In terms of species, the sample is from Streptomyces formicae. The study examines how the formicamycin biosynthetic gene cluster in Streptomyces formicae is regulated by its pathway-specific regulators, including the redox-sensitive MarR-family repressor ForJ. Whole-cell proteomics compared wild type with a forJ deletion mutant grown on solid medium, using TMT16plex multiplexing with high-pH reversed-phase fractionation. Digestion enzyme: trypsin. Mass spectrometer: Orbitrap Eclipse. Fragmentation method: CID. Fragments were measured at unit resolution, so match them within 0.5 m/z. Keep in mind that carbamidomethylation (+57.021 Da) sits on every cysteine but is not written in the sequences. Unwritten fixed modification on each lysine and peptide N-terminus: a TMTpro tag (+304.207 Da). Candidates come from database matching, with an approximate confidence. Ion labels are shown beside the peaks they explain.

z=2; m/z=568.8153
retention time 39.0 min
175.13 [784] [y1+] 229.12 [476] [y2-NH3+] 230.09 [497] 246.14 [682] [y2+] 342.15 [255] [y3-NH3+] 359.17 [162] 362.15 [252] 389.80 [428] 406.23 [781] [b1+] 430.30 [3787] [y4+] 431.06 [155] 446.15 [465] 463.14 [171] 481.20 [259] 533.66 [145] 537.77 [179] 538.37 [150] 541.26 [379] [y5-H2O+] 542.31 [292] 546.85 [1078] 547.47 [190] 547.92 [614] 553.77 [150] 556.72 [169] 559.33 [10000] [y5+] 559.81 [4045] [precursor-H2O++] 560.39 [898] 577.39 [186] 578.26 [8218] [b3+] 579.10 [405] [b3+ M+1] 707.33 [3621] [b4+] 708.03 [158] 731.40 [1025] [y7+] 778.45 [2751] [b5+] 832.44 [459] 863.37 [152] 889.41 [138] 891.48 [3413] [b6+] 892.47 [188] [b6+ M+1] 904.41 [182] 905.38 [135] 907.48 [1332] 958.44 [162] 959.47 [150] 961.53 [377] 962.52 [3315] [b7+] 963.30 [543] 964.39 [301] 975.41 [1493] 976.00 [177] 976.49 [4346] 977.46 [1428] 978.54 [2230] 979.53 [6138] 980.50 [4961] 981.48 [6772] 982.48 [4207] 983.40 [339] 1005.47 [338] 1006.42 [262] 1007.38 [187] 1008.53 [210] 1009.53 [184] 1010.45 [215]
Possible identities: {"TGDEALAR": "confident"}
Modifications: only the fixed ones | Elemental formula: C41[13C]7H82N12[15N]2O17 | Calculated mass: 1135.6158 Da | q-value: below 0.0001 | Observed mass: 1135.616 Da